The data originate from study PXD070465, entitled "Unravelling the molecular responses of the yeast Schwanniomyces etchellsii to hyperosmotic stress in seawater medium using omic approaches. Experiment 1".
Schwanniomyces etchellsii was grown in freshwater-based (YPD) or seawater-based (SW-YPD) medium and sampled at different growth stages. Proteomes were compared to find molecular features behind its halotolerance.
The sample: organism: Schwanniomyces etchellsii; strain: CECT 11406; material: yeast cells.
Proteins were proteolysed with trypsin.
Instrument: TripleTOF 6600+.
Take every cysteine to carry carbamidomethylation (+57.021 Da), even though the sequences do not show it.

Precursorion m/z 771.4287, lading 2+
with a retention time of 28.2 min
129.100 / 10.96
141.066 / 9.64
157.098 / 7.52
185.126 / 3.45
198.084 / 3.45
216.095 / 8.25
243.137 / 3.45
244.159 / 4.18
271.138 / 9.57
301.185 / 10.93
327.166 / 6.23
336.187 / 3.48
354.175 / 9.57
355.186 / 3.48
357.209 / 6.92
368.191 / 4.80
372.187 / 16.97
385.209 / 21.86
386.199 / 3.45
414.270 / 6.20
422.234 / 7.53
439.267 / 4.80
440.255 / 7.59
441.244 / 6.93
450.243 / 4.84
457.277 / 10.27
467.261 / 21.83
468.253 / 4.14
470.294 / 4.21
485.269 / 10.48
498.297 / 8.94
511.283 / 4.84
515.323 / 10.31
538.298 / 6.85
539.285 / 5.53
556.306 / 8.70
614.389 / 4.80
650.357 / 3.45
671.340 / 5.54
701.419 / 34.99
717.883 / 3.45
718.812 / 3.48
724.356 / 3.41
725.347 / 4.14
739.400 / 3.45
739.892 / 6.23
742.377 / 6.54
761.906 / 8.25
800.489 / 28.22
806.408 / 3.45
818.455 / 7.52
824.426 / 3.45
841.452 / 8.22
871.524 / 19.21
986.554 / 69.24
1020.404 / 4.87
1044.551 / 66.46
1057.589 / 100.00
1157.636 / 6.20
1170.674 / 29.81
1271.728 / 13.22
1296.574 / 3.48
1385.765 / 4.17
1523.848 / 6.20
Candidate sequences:
#1 GVNTLADAVSVTLGPK - 99%
Precursor mass error: -2.1 ppm
Explained intensity: 66%
Backbone bonds with an ion: 12 of 15
Observed mass: 1540.843 Da
Residues the ladder does not order: G1-V2, G14-K16
Peak assignments:
129.100 / 10.96 (a2)
141.066 / 9.64 (?)
157.098 / 7.52 (b2)
185.126 / 3.45 (?)
198.084 / 3.45 (?)
216.095 / 8.25 (?)
243.137 / 3.45 (?)
244.159 / 4.18 (?)
271.138 / 9.57 (b3)
301.185 / 10.93 (y3)
327.166 / 6.23 (?)
336.187 / 3.48 (?)
354.175 / 9.57 (b4-H2O)
355.186 / 3.48 (?)
357.209 / 6.92 (?)
368.191 / 4.80 (?)
372.187 / 16.97 (b4)
385.209 / 21.86 (?)
386.199 / 3.45 (?)
414.270 / 6.20 (y4)
422.234 / 7.53 (?)
439.267 / 4.80 (?)
440.255 / 7.59 (?)
441.244 / 6.93 (?)
450.243 / 4.84 (?)
457.277 / 10.27 (a5)
467.261 / 21.83 (b5-H2O)
468.253 / 4.14 (b5-NH3)
470.294 / 4.21 (?)
485.269 / 10.48 (b5)
498.297 / 8.94 (y5-NH3)
511.283 / 4.84 (?)
515.323 / 10.31 (y5)
538.298 / 6.85 (b6-H2O)
539.285 / 5.53 (b6-NH3)
556.306 / 8.70 (b6)
614.389 / 4.80 (y6)
650.357 / 3.45 (?)
671.340 / 5.54 (b7)
701.419 / 34.99 (y7)
717.883 / 3.45 (?)
718.812 / 3.48 (?)
724.356 / 3.41 (b8-H2O)
725.347 / 4.14 (b8-NH3)
739.400 / 3.45 (?)
739.892 / 6.23 (?)
742.377 / 6.54 (b8)
761.906 / 8.25 (?)
800.489 / 28.22 (y8)
806.408 / 3.45 (?)
818.455 / 7.52 (?)
824.426 / 3.45 (b9-NH3)
841.452 / 8.22 (b9)
871.524 / 19.21 (y9)
986.554 / 69.24 (y10)
1020.404 / 4.87 (?)
1044.551 / 66.46 (?)
1057.589 / 100.00 (y11)
1157.636 / 6.20 (?)
1170.674 / 29.81 (y12)
1271.728 / 13.22 (y13)
1296.574 / 3.48 (?)
1385.765 / 4.17 (y14)
1523.848 / 6.20 (?)
Looks chimeric with: IAAELPEPASLAGFR, charge 2, m/z 771.42; its peaks: b4 385.209, y4 450.243, y8 818.455, y10 1044.551, y11 1157.636